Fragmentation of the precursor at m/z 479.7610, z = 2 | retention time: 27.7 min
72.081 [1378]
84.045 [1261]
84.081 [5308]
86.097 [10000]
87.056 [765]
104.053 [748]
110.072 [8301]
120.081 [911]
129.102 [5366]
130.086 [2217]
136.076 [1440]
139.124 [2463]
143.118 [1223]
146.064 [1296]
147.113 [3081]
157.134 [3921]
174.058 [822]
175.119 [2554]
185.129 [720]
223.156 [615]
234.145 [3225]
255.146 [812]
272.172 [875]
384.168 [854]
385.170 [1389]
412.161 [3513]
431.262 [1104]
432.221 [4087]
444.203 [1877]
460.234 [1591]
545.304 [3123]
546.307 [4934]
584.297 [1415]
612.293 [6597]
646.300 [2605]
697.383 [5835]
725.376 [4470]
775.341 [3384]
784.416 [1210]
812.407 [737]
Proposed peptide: (+42.01)-MNRPAISK, 0.99
Mods: acetylation on the N-terminus
Mass error: +0.9 ppm
Explained intensity: 51%
Cleavages seen: 5 of 7
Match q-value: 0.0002
Protein match: C2 NT-type domain-containing protein (G4VLA4)
Residues: 1-8
Protein's organism: Schistosoma mansoni
Observed mass: 957.507 Da
Marked peaks: 147.113: y1; 234.145: y2; 174.058: b1; 444.203: b3; 612.293: b5; 725.376: b6; 812.407: b7; 129.102: y1-H2O; 130.086: y1-NH3; 146.064: a1; 584.297: a5; 697.383: a6; 784.416: a7; 84.081: immonium K-NH3; 86.097: immonium L/I; 87.056: immonium N; 104.053: immonium M

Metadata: The sample was taken from Schistosoma mansoni. Conditions of this sample: material: esophageal fragment; time: adult, 45 days after mouse infection. The protease here was trypsin.